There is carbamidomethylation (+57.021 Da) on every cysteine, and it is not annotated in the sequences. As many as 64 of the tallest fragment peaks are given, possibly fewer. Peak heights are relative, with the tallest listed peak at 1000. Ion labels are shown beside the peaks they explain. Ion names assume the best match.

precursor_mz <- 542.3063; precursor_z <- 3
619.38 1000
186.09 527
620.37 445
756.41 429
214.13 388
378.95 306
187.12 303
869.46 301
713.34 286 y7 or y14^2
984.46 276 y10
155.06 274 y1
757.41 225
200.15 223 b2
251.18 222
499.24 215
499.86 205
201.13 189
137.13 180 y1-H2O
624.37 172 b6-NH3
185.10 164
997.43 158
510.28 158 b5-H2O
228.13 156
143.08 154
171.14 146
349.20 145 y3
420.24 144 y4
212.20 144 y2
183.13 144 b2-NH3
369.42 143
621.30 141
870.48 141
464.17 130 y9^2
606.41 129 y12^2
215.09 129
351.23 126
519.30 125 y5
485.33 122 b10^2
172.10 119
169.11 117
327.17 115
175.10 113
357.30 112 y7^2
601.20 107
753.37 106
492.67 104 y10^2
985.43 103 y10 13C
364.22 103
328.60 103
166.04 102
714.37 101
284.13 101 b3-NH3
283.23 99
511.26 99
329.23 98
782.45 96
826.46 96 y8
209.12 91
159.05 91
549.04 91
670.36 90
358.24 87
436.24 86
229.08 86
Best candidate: QATINIGTIGHVAHGK[Label:13C(6)15N(2)]
Certainty: 0.99
Mods: a heavy SILAC label on K16
Monoisotopic mass: 1623.8936 Da
Error: +2.1 ppm
Stretches of unproven order: Q1-A2, T3-I4, N5-I6

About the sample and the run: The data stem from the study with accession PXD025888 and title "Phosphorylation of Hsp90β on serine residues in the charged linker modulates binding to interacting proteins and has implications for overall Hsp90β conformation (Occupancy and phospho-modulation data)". Sample: Homo sapiens. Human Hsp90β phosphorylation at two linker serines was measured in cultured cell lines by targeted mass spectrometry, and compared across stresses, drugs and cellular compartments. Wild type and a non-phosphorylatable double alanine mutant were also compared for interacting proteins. Acquired on Orbitrap Fusion. Expect fragment mass errors of up to 0.5 m/z.